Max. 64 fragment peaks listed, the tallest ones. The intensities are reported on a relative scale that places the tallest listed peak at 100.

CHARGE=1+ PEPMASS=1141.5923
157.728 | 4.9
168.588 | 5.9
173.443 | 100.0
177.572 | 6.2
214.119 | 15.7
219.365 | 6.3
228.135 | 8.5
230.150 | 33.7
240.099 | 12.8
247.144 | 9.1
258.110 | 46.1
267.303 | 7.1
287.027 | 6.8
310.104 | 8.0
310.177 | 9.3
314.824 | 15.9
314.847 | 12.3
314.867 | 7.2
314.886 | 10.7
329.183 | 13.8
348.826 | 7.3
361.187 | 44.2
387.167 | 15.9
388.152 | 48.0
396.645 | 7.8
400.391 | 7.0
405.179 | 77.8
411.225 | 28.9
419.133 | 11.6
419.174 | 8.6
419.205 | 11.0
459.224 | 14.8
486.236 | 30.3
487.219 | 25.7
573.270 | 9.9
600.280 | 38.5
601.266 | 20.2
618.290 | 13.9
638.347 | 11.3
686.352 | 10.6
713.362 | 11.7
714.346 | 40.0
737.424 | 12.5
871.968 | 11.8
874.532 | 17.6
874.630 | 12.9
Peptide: QEFVNITKY
Estimated probability: 99%
Matched intensity: 55%; Cleavages seen: 6 of 8; Observed mass: 1140.585 Da; Order not fixed by the main ion series: Q1-E2, K8-Y9
Peaks accounted for:
| m/z | ion |
|---|---|
| 405.18 | b3+ |
| 258.11 | b2+ |
| 361.19 | internal FVN |
| 714.35 | b6-NH3+ |
| 600.28 | b5-H2O+ |
| 230.15 | internal TK |
| 486.24 | b4-H2O+ |
| 411.23 | y3+ |
| 487.22 | b4-NH3+ |
| 601.27 | b5-NH3+ |
| 214.12 | internal VN |
| 618.29 | b5+ |
| 329.18 | internal NIT |
| 737.42 | y6+ |
| 713.36 | b6-H2O+ |
| 638.35 | y5+ |
| 310.18 | y2+ |
| 247.14 | internal FV |
| 228.14 | internal NI |

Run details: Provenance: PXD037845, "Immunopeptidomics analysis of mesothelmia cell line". In terms of species, the sample is from Homo sapiens. There was no protease digestion in this experiment. Instrument: Orbitrap Fusion.